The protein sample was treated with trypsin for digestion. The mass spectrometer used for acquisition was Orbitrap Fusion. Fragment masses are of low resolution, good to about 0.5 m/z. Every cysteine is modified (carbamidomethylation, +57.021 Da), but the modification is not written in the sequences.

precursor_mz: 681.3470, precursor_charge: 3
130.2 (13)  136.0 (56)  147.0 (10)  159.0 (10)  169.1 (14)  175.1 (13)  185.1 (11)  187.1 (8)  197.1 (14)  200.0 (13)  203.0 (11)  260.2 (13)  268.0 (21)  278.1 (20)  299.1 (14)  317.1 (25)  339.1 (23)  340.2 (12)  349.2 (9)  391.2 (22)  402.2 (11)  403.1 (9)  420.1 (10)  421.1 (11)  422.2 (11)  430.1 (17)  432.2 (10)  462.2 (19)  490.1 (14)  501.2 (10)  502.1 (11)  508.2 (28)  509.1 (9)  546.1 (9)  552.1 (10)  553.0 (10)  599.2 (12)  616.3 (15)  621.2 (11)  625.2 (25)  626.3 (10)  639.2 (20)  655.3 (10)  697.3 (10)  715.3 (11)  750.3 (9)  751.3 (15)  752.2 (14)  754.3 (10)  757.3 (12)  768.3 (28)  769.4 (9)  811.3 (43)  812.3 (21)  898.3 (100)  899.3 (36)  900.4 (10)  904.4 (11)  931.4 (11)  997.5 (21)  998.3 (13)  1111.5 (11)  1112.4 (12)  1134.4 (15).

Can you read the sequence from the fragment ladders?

Precursor m/z = 681.3470, charge = 3+, neutral mass = 2041.019 Da.

y ladder, starting at 19.018 for water plus a proton, read from the C-terminus:
y1 147.0: +128.0 = K/Q
y2 260.2: +113.2 = L/I
y3 391.2: +131.0 = M
y4 462.2: +71.0 = A
y5 625.2: +163.0 = Y
y6 754.3: +129.1 = E
y7 811.3: +57.0 = G
y8 898.3: +87.0 = S
y9 997.5: +99.2 = V
y10 1111.5: +114.0 = N
MH+ - last y ion: 930.5 = a gap of unknown composition

b series from the N-terminal end, starting value H+ (1.007):
b2 203.0: +202.0 = a mass that would fit A + M, or D + S, or T + T
b3 317.1: +114.1 = N
b4 430.1: +113.0 = L/I
b 697.3: +267.2 = a gap of unknown composition
b 768.3: +71.0 = A
b 931.4: +163.1 = Y

That gives <gap 202.0>NL<gap 267.2>AYNVSGEYAML(K/Q); these steps do not settle the rest. L is written for L/I.

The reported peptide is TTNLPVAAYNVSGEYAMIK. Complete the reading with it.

The gap of 202.0 is TT, calculated 202.095.
The gap of 267.2 is PVA, calculated 267.158.
The whole peptide comes to 2041.019 Da, against 2041.019 measured.

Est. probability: 99%
Fragment annotation: 136.0 is imm. Y, 147.0 is y1+, 175.1 is a2+, 203.0 is b2+, 260.2 is y2+, 299.1 is b3-H2O+, 317.1 is b3+, 391.2 is y3+, 430.1 is b4+, 462.2 is y4+, 616.3 is b12++, 625.2 is y5+, 697.3 is b7+, 750.3 is b8-H2O+, 751.3 is b8-NH3+, 754.3 is y6+, 768.3 is b8+, 769.4 is b8+ isotope, 811.3 is y7+, 812.3 is y7+ isotope, 898.3 is y8+, 899.3 is y8+ isotope, 931.4 is b9+, 997.5 is y9+, 998.3 is y9+ isotope, 1111.5 is y10+